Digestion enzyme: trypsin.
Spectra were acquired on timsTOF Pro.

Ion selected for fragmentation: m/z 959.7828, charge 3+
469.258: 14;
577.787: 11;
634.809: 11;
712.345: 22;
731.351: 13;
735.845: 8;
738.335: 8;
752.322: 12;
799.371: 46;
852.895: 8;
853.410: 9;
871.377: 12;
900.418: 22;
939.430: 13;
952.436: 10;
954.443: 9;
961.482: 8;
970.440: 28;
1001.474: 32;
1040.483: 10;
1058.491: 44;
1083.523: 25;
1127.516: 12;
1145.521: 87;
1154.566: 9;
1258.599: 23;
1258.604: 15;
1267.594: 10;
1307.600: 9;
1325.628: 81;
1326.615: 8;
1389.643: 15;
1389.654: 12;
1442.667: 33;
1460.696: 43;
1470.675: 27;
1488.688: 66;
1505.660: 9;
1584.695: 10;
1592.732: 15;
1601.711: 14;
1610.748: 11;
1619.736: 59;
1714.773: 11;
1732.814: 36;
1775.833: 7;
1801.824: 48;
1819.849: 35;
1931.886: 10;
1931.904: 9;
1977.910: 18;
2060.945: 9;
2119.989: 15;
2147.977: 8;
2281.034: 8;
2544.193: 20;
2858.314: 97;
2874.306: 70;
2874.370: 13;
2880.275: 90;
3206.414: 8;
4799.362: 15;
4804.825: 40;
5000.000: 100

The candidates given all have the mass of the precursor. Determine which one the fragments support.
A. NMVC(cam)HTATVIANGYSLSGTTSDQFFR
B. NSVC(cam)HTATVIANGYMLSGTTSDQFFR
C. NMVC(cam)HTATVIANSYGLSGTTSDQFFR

B
The number of matched b and y ions is 15 for A, 23 for B and 15 for C.

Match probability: 0.99
Fragment matches: 469.26 -> y3, 577.79 -> b11^2, 634.81 -> b12^2, 712.35 -> y5, 735.85 -> b14-18^2, 752.32 -> b7-18, 799.37 -> y6, 871.38 -> b8, 900.42 -> y7, 952.44 -> b9-18, 954.44 -> y17^2, 970.44 -> b9, 1001.47 -> y8, 1040.48 -> y9-18, 1058.49 -> y9, 1083.52 -> b10, 1127.52 -> y10-18, 1145.52 -> y10, 1154.57 -> b11, 1258.60 -> y11, 1307.60 -> b13-18, 1325.63 -> b13, 1389.64 -> y12, 1460.70 -> a14, 1470.68 -> b14-18, 1488.69 -> b14, 1592.73 -> y14-17, 1601.71 -> b15-18, 1619.74 -> b15, 1714.77 -> b16-18, 1732.81 -> b16, 1801.82 -> b17-18, 1819.85 -> b17, 1977.91 -> b19, 2060.95 -> b20-18, 2147.98 -> b21-18, 2281.03 -> b22